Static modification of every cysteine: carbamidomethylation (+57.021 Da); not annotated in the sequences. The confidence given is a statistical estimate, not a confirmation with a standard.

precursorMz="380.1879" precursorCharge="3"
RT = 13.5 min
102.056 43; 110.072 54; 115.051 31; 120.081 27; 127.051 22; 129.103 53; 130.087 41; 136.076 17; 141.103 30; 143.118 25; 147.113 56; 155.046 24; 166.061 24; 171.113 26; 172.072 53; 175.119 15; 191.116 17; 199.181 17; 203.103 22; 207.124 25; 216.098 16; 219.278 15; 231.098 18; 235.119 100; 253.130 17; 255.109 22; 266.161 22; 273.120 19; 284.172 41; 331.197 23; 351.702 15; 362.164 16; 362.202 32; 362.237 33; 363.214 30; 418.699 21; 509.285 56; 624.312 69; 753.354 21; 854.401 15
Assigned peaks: 147.113: y1 +K, 284.172: y2 +H, 191.116: y3^2+ +P, 509.285: y5 +GA, 624.312: y6 +D, 753.354: y7 +E, 854.401: y8 +T, 171.113: b2 +IG, 129.103: y1-H2O, 130.087: y1-NH3, 266.161: y2-H2O, 363.214: y3-H2O, 418.699: y8-H2O^2+, 143.118: a2, 255.109: internal GNT-H2O, 273.120: internal GNT, 102.056: E immonium, 110.072: H immonium
ID: IGNTEDGAPHK, probability 99%
Modifications: none | Formula: C47H75N15O18 | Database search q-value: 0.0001 | From protein: (E3-independent) E2 ubiquitin-conjugating enzyme (UBE2O, Q9C0C9) | Location: 662-672 | Species: Homo sapiens | Observed mass: 1137.542 Da

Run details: Sample species: Homo sapiens. Sample conditions: strain: U2OS; material: cells; treatment: MG132 (proteasome inhibitor); dose: 10 µM; time: 4 h; medium: DMEM with 10% fetal bovine serum; extract: diGly (K-ε-GG) antibody enrichment; fraction: pool P1. Digestion: trypsin. For these measurements the instrument was Q Exactive and fragmentation was done by HCD.